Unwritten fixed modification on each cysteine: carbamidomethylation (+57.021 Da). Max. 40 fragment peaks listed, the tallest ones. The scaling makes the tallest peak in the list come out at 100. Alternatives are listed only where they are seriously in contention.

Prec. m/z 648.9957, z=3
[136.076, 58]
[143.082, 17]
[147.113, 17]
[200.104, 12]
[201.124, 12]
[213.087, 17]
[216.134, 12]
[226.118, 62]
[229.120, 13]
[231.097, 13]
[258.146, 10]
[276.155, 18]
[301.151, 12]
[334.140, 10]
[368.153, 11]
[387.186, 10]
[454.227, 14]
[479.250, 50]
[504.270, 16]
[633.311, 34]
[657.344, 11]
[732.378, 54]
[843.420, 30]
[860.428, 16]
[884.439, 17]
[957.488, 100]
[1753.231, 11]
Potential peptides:
* AAAQTTLTETPQVEVEEK (0.99)
Mods: none; Formula: C82H137N21O33; Calculated monoisotopic mass: 1943.9688 Da; Error: -1.8 ppm; Bonds covered: 8 of 17; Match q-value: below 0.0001; Observed mass: 1943.965 Da
Annotation:
ion	m/z
y8	957.488
int. PQ	226.118
y6	732.378
y8^2+	479.250
y5	633.311
y7-NH3	843.420
y2	276.155
y1	147.113
b2	143.082
int. TE-H2O	213.087
y7	860.428
y4	504.270
int. PQVE	454.227
int. VE	229.120
int. TE	231.097
int. AQ	200.104
int. VE-CO	201.124
int. AQT	301.151
y3-H2O	387.186
y2-H2O	258.146

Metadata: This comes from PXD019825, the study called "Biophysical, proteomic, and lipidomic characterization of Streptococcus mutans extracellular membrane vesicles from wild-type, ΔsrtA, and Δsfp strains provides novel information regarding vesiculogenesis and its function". Sample species: Streptococcus mutans serotype C. The sample: material: cytoplasmic membrane; medium: Terleckyj defined medium; genotype: sfp deletion. Digested with trypsin. The instrument in this experiment was Q Exactive HF.